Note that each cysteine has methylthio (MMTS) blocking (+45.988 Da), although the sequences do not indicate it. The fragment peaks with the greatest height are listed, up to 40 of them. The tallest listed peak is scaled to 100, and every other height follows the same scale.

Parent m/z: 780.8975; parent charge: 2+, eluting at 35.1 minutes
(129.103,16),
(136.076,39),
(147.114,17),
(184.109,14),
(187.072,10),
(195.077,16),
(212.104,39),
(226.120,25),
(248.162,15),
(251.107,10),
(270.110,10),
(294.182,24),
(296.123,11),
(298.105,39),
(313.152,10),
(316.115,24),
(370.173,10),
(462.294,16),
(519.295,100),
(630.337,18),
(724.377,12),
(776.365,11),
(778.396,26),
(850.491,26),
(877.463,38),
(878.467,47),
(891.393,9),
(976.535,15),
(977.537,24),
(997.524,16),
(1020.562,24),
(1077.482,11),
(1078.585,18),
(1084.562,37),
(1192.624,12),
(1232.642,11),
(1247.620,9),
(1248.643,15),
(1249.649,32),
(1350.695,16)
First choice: NPTGNTVVMQPQFK (0.99)
Elemental formula: C68H109N19O21S
Calculated mass: 1559.7766 Da
From protein: Small ribosomal subunit protein mS46 (RSM28, Q03430)
Taxon: Saccharomyces cerevisiae
Residues the ladder does not order: N1-P2, N5-T6, M9-Q10, P11-Q12
Assignments: {"519.295": "y4", "212.104": "b2", "877.463": "y7", "778.396": "y6", "226.120": "internal QP", "294.182": "y2", "147.114": "y1", "195.077": "b2-NH3", "129.103": "y1-H2O", "1248.643": "y11", "976.535": "y8", "184.109": "a2", "296.123": "b3-NH3", "370.173": "b4", "313.152": "b3"}

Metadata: The sample was sourced from Saccharomyces cerevisiae. Sample details: material: mitochondria; method: Orbitrap Exploris 480, DDA positive mode. Protease used: trypsin.